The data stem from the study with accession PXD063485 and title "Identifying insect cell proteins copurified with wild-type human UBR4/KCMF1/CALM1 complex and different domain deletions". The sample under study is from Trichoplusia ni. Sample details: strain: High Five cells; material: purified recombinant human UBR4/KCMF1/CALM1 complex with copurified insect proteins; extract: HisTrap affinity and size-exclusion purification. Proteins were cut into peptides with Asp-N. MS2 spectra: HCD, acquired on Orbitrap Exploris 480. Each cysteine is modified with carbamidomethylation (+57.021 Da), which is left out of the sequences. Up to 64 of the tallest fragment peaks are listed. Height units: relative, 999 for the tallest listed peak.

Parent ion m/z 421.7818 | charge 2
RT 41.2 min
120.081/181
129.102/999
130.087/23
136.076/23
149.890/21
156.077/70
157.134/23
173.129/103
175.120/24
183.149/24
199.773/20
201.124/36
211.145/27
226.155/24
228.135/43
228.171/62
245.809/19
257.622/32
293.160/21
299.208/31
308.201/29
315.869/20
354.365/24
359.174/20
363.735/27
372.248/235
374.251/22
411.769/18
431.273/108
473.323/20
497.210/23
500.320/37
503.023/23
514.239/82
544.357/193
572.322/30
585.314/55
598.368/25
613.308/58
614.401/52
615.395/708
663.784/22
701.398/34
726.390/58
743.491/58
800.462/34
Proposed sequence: VKAIGKRA
Confidence in the match: 99%
Could also be: none in contention
PTMs: none
Calculated monoisotopic mass: 841.5498 Da
Precursor mass error: -0.9 ppm
Backbone bonds with an ion: 5 of 7
Protein: Large ribosomal subunit protein eL6 (LOC113503104, A0A7E5WJ27)
Residues: 239-246
Observed mass: 841.549 Da
Matched peaks:
120.081/181 = n/a
129.102/999 = n/a
130.087/23 = n/a
136.076/23 = n/a
149.890/21 = n/a
156.077/70 = n/a
157.134/23 = n/a
173.129/103 = n/a
175.120/24 = n/a
183.149/24 = n/a
199.773/20 = n/a
201.124/36 = n/a
211.145/27 = b2-NH3
226.155/24 = b5-H2O^2
228.135/43 = n/a
228.171/62 = b2
245.809/19 = n/a
257.622/32 = n/a
293.160/21 = n/a
299.208/31 = b3
308.201/29 = y6^2
315.869/20 = n/a
354.365/24 = n/a
359.174/20 = n/a
363.735/27 = y7-NH3^2
372.248/235 = y7^2
374.251/22 = y3
411.769/18 = n/a
431.273/108 = y4
473.323/20 = n/a
497.210/23 = n/a
500.320/37 = n/a
503.023/23 = n/a
514.239/82 = n/a
544.357/193 = y5
572.322/30 = n/a
585.314/55 = n/a
598.368/25 = y6-NH3
613.308/58 = n/a
614.401/52 = n/a
615.395/708 = y6
663.784/22 = n/a
701.398/34 = n/a
726.390/58 = n/a
743.491/58 = y7
800.462/34 = n/a